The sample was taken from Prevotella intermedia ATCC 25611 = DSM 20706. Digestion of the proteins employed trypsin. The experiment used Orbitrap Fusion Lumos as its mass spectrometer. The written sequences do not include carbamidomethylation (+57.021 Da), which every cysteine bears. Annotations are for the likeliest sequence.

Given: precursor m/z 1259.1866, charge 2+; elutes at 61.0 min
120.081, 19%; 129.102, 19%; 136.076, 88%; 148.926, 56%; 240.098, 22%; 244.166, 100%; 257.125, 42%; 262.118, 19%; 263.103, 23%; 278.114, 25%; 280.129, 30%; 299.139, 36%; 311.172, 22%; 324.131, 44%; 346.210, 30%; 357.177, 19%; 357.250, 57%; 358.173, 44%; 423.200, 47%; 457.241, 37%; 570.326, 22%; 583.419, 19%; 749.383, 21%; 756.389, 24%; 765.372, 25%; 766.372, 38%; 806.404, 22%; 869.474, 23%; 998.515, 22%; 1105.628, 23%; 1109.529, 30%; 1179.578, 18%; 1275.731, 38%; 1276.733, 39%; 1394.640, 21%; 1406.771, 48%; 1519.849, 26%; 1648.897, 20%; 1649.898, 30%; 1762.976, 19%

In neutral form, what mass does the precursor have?
Neutral mass: 2516.359 Da; formula: (m/z − 1.00728) × 2.

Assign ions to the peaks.
244.17 = y2, 357.25 = y3, 583.42 = y5, 1105.63 = y10, 1275.73 = y12, 1406.77 = y13, 1519.85 = y14, 1648.90 = y15, 457.24 = b4, 570.33 = b5, 756.39 = b7, 869.47 = b8, 998.52 = b9, 129.10 = y1-H2O, 311.17 = b3-H2O, 257.13 = internal QQ, 357.18 = internal QID, 358.17 = internal TQQ, 136.08 = imm(Y), 1276.73 = y12 13C, 1649.90 = y15 13C

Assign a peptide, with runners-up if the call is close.
- VTQQIDALEIMGINSASYLILPK: 0.99

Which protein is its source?
ABC transporter permease (CLI71_03755, A0A0H5B2Z5), residues 116 to 138 (shared; other genes: 1).

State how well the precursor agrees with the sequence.
With a calculated m/z of 1259.1853, the error comes to +1.0 ppm.

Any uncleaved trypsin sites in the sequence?
No, none.